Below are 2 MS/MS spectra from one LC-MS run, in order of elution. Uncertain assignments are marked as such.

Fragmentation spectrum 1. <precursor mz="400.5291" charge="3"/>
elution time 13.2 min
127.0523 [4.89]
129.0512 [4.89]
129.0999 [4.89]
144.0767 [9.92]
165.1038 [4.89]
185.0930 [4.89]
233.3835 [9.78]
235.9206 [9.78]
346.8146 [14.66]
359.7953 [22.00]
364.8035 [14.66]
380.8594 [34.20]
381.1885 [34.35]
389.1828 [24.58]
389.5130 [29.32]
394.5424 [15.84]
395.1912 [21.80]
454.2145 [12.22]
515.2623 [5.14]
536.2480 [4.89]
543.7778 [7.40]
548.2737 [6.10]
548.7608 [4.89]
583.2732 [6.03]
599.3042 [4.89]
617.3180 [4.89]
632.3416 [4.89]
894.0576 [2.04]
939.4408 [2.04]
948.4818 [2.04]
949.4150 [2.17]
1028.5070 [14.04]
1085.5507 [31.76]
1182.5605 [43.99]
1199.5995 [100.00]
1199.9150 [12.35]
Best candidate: unidentified
Precursor neutral mass: 1198.565 Da

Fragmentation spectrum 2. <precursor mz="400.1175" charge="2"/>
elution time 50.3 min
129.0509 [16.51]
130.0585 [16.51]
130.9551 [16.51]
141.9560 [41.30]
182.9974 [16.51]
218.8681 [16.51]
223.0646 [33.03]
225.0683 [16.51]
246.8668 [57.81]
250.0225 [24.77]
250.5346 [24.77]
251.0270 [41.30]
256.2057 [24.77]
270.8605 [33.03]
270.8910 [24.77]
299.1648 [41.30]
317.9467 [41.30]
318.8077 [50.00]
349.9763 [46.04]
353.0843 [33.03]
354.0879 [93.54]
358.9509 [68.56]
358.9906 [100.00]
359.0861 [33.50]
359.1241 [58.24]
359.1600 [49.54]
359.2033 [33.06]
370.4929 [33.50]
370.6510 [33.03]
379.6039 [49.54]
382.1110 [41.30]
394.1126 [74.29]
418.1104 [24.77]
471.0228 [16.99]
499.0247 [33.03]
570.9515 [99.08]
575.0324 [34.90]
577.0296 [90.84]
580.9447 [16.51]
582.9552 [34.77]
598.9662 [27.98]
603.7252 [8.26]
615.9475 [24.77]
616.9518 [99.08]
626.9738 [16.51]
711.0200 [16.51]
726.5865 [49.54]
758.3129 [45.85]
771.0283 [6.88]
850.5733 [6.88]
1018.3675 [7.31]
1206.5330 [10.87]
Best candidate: unknown
Precursor neutral mass: 798.220 Da

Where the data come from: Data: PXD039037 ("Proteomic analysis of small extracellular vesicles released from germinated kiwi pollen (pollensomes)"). The biological source of the sample is Actinidia chinensis. Sample details: material: extracellular vesicles from pollen; treatment: germinated pollen; medium: germination medium (10% sucrose, boric acid, calcium nitrate). The protease used was trypsin. Acquisition instrument: TripleTOF 6600.